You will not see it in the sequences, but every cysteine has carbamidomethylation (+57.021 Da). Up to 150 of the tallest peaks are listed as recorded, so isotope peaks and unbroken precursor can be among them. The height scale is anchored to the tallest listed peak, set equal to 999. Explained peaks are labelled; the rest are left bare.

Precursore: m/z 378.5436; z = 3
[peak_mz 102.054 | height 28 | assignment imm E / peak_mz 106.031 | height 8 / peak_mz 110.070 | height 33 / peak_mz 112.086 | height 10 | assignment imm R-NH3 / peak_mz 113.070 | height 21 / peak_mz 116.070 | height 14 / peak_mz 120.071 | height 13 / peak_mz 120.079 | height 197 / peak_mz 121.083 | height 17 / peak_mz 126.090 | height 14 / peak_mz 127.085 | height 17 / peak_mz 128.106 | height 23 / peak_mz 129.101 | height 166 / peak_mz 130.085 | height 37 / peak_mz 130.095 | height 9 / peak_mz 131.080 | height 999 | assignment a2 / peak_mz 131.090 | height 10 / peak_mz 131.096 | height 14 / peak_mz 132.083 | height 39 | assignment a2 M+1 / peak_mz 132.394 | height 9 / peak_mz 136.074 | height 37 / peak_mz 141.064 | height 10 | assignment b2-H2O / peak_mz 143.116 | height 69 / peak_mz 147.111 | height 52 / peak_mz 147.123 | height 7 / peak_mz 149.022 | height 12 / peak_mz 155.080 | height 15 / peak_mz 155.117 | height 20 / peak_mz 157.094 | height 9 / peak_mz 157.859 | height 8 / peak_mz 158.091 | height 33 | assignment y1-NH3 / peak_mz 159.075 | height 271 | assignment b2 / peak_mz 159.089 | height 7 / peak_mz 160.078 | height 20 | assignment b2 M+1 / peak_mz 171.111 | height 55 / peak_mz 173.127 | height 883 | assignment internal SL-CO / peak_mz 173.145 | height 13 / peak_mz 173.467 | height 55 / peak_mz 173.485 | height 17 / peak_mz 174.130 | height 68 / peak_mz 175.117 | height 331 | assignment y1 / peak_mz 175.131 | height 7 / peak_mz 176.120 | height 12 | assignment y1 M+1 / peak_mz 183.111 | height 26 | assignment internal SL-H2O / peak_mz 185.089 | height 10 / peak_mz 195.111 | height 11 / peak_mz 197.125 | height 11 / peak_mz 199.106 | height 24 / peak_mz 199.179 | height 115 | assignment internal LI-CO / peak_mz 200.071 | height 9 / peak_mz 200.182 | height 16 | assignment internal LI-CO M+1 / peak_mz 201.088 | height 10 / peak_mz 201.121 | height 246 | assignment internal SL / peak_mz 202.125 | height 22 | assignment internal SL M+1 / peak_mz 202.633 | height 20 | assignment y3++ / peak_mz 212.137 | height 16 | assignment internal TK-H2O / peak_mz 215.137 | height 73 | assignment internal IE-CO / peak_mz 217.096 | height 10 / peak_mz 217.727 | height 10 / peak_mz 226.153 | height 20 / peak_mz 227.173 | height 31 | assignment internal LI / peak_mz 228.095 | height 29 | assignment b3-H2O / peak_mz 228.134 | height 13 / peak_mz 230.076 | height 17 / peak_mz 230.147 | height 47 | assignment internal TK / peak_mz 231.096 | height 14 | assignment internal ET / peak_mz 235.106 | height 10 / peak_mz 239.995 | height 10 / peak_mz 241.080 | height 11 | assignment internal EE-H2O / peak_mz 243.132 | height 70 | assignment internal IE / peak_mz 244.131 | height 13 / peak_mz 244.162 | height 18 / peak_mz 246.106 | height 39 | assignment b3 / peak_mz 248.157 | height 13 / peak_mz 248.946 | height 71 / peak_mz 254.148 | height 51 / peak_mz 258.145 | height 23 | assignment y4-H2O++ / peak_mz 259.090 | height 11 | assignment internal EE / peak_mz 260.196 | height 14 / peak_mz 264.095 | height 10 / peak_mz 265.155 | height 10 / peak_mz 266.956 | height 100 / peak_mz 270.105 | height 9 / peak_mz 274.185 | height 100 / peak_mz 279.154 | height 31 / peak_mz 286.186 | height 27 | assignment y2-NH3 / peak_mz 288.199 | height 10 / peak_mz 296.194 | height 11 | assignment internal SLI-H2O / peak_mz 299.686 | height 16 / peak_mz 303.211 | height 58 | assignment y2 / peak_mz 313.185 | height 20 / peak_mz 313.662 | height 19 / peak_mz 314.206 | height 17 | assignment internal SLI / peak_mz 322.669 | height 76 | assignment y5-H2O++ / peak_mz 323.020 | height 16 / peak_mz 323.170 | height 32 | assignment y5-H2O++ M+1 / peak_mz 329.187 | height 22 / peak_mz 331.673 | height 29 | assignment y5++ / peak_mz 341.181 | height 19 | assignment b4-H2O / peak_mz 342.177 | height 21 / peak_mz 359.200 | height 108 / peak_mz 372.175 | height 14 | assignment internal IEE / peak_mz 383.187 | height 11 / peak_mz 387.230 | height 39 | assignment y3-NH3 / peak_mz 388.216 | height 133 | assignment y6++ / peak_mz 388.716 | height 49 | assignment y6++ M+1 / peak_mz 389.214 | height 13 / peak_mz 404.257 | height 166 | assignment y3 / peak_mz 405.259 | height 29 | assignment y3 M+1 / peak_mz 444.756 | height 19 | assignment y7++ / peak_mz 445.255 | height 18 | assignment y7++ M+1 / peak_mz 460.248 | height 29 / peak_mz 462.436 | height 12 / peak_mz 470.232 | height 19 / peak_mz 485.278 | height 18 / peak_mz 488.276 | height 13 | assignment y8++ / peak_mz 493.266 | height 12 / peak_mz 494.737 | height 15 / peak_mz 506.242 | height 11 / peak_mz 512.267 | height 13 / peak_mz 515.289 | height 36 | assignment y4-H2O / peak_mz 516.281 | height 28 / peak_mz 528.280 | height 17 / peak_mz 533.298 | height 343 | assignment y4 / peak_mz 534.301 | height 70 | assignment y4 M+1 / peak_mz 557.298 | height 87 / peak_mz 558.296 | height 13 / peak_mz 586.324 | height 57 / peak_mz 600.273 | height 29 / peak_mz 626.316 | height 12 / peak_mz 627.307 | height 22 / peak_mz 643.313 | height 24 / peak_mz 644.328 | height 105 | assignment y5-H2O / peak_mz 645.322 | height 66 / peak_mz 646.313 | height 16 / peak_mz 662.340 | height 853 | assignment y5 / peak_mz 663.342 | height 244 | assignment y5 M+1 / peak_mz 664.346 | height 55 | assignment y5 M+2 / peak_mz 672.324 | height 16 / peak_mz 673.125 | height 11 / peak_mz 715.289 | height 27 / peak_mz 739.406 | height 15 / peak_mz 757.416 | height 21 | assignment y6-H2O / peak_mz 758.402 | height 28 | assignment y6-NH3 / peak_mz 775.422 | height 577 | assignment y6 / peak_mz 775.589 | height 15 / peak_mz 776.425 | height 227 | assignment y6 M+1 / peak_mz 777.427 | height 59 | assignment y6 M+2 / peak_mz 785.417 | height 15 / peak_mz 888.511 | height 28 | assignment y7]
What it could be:
- SASLIEETKR, 99%
Mods: none
Explained intensity: 73%
Precursor neutral mass: 1132.609 Da

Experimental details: The sample was taken from Labeo rohita. Protein cleavage by trypsin. Acquisition details: instrument Orbitrap Fusion, fragmentation HCD.